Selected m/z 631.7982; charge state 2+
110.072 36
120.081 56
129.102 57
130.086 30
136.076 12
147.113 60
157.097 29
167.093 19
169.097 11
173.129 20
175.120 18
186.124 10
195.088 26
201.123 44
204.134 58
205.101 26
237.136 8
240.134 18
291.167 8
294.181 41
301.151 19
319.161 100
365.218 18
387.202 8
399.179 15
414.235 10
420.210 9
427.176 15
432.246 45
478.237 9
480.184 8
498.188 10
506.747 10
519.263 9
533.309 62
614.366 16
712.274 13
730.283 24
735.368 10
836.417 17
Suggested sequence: TMGHTSDPAAFK
Probability: 99%
Modified residues: none | Molecular formula: C54H83N15O18S | Error: +4.5 ppm | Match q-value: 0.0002 | From protein: Probable protein disulfide-isomerase A4 (C14B9.2, P34329) | Organism: Caenorhabditis elegans | Order taken from the database: T1-H4, S6-D7, P8-A9
Annotated peaks:
* 147.113 = y1
* 294.181 = y2
* 365.218 = y3
* 533.309 = y5
* 735.368 = y7
* 836.417 = y8
* 427.176 = b4
* 730.283 = b7
* 129.102 = y1-18
* 130.086 = y1-17
* 478.237 = y9-18^2+
* 506.747 = y10-18^2+
* 712.274 = b7-18
* 205.101 = a2
* 399.179 = a4
* 167.093 = int GH-28
* 169.097 = int PA
* 195.088 = int GH
* 240.134 = int PAA
* 387.202 = int PAAF
* 110.072 = immonium H
* 120.081 = immonium F

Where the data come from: Species listed for the study: Caenorhabditis elegans and Homo sapiens. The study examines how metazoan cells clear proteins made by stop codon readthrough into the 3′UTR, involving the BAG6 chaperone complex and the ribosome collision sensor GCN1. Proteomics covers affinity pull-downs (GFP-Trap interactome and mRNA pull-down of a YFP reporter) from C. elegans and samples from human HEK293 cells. Proteolysis: trypsin. Run on Q Exactive HF, fragmented with HCD.